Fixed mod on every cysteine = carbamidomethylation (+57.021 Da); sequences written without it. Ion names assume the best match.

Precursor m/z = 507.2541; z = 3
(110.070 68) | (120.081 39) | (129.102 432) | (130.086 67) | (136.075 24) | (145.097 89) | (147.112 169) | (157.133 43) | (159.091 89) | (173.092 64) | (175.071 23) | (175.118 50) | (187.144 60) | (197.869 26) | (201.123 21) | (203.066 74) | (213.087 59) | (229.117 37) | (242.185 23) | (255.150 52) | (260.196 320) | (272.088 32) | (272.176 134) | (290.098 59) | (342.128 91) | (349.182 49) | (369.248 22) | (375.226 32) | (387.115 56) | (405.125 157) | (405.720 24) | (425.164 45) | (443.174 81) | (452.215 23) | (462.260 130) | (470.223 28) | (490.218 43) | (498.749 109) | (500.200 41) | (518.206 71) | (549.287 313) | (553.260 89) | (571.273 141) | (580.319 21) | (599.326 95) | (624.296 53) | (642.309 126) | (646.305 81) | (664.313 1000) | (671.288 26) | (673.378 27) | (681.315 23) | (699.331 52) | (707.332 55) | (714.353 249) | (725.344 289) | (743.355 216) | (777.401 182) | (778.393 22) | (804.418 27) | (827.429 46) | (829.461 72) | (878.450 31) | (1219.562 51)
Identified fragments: 147.112 [y1 +K]; 260.196 [y2 +I]; 375.226 [y3 +D]; 462.260 [y4 +S]; 549.287 [y5 +S]; 664.313 [y6 +D]; 777.401 [y7 +L]; 878.450 [y8 +T]; 1219.562 [y11 +PDE]; 173.092 [b2 +AT]; 642.309 [b6]; 743.355 [b7 +T]; 129.102 [y1-H2O]; 130.086 [y1-NH3]; 242.185 [y2-H2O]; 646.305 [y6-H2O]; 624.296 [b6-H2O]; 725.344 [b7-H2O]; 145.097 [a2]; 175.071 [int. SS]; 201.123 [int. LD-CO]; 203.066 [int. DS]; 213.087 [int. PD]; 229.117 [int. LD]; 272.088 [int. DSS-H2O]; 290.098 [int. DSS]; 342.128 [int. PDE]; 405.125 [int. DSSD]; 443.174 [int. PDET]; 470.223 [int. KPDE]; 671.288 [int. PDETLD]
Putative peptide: ATKPDETLDSSDIK - 0.99
PTMs: none | Calculated mass: 1518.7413 Da | Mass error: -0.6 ppm | Intensity explained: 69% | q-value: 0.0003 | Protein: Heme peroxidase (SMACR_08010, A0A8S8ZUB8) | Neutral mass: 1518.740 Da | Specificity: one end was not made by the enzyme

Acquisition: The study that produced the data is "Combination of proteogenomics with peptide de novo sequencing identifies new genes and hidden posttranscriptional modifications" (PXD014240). Organism(s): Sordaria macrospora. The enzyme used for digestion was trypsin.